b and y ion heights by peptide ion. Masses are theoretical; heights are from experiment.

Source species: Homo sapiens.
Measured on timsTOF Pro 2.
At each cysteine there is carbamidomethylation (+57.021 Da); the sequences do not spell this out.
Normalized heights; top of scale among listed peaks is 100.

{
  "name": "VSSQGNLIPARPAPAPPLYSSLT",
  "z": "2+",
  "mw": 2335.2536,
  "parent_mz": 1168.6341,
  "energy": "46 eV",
  "mass": [402.198, 407.214, 570.277, 573.263, 683.361, 686.347, 799.431, 877.467, 967.521, 1045.556, 1123.622, 1213.646, 1291.712, 1459.802, 1537.837, 1650.921],
  "int": [52, 14, 27, 26, 11, 25, 32, 100, 11, 35, 54, 11, 11, 15, 53, 29],
  "ion": ["b4", "y4", "y5", "b6", "y6", "b7", "b8", "y8", "b10", "y10", "b11", "y12", "b13", "b15", "y15", "y16"]
}

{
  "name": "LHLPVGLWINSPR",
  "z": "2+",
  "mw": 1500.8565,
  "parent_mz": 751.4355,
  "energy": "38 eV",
  "mass": [251.150, 272.172, 364.234, 473.247, 560.355, 586.331, 772.410, 885.494, 916.540, 942.516, 1041.584, 1138.637, 1143.667, 1251.721],
  "int": [38, 19, 100, 6, 14, 14, 11, 5, 15, 4, 10, 52, 4, 21],
  "ion": ["b2", "y2", "b3", "y4", "b5", "y5", "y6", "y7", "b8", "y8", "y9", "y10", "b10", "y11"]
}

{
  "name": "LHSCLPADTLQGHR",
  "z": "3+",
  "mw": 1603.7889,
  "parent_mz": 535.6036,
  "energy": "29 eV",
  "mass": [251.150, 305.675, 312.178, 338.182, 354.679, 356.198, 369.199, 390.197, 497.258, 497.757, 498.213, 498.234, 554.299, 610.342, 611.297, 634.314, 708.350, 711.390, 746.360, 779.387, 826.417, 894.414, 897.454, 994.506, 995.461, 1107.591, 1108.546],
  "int": [18, 17, 24, 20, 23, 8, 48, 28, 54, 37, 72, 38, 23, 41, 100, 8, 19, 23, 17, 19, 18, 9, 21, 23, 16, 8, 9],
  "ion": ["b2", "y5++", "y2", "b3", "b6++", "y6++", "y3", "b7++", "y4", "y9++", "b4", "b9++", "y10++", "y5", "b5", "y11++", "b6", "y6", "y13++", "b7", "y7", "b8", "y8", "y9", "b9", "y10", "b10"]
}